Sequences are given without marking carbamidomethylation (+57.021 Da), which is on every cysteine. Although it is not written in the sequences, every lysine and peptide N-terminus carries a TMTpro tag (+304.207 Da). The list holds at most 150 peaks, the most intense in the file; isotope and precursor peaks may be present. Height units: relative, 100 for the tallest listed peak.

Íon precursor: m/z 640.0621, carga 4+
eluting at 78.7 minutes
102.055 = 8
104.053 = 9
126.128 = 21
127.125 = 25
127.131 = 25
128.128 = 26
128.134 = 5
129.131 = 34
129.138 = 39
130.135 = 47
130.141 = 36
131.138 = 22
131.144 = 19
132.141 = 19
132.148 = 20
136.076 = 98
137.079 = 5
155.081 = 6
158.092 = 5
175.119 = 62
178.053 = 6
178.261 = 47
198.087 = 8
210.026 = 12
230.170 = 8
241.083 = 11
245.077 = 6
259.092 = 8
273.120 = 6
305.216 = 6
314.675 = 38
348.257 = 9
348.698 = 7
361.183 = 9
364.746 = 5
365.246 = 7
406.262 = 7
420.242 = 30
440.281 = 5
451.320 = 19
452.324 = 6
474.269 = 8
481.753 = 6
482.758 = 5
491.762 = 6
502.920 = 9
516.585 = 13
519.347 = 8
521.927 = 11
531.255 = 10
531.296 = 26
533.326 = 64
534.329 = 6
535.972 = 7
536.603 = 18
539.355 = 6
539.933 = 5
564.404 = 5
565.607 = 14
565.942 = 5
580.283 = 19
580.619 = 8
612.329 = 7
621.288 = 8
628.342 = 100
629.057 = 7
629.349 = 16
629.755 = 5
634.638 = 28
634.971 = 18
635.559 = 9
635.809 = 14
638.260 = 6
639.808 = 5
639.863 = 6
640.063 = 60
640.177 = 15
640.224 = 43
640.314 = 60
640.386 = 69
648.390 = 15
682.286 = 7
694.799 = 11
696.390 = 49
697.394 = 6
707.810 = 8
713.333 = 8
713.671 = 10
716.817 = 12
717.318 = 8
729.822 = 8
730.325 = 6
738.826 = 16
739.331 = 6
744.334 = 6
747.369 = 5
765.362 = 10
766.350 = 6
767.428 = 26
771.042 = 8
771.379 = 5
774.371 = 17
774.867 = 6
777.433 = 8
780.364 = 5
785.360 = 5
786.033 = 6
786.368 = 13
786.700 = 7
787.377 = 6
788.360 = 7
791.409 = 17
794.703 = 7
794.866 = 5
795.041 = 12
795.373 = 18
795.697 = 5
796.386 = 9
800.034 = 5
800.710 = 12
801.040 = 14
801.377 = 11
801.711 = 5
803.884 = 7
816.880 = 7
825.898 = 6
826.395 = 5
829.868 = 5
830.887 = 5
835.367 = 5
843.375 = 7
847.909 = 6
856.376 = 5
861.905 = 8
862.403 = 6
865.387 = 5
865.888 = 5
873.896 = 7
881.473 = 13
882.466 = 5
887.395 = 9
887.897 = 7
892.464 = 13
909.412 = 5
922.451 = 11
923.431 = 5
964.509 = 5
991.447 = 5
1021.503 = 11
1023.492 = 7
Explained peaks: none
Peptide call: no peptide assigned

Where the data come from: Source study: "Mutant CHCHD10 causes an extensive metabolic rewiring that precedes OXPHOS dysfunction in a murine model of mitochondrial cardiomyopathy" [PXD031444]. Sample: Mus musculus. Experimental condition: material: heart. Cleaved with trypsin. Mass spectrometer Orbitrap Fusion Lumos, fragmentation HCD.